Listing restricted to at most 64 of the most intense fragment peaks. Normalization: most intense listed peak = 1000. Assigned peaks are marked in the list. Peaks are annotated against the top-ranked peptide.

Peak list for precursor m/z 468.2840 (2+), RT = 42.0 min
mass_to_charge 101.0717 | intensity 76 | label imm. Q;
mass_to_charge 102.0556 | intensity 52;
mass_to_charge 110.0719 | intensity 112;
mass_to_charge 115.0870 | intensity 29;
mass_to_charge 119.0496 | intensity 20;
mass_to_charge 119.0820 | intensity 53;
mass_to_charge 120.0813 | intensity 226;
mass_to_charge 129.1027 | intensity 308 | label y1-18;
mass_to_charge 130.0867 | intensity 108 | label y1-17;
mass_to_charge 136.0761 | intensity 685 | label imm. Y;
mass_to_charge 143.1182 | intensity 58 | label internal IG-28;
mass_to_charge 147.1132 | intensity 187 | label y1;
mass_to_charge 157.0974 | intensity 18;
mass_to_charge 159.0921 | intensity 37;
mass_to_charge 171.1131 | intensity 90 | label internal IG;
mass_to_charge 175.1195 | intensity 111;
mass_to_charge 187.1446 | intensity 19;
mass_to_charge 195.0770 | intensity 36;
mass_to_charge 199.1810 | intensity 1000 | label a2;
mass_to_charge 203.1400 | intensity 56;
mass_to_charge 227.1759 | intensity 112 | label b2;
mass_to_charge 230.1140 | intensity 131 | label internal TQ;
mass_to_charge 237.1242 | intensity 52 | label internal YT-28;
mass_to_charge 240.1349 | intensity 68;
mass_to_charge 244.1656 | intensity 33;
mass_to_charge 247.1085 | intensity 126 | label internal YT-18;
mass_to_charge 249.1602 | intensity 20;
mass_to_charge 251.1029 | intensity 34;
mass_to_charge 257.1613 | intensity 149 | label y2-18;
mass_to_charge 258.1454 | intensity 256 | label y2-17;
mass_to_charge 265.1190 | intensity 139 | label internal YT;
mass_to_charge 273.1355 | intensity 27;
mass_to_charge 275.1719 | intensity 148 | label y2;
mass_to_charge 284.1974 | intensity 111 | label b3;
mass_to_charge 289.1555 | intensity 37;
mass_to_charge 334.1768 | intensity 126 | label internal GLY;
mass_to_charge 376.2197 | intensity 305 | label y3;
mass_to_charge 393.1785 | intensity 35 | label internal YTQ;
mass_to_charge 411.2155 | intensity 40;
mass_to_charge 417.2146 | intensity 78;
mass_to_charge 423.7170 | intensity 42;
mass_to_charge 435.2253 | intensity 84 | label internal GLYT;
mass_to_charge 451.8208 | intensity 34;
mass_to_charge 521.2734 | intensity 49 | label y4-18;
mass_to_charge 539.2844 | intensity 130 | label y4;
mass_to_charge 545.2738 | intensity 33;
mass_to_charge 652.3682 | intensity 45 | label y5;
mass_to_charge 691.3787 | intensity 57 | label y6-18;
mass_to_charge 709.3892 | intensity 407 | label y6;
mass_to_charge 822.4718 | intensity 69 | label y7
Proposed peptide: LIGLYTQK, probability 99%
Mods: none | Calculated mass: 934.5488 Da | Bond coverage: 7 of 7 | Taxon: Equus caballus | Measured neutral mass: 934.553 Da

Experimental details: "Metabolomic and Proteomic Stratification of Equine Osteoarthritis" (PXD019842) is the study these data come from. The origin of the sample is Equus caballus. Sample conditions: material: synovial fluid; extract: ProteoMiner depleted. The protein sample was treated with trypsin for digestion. The experiment used Q Exactive as its mass spectrometer.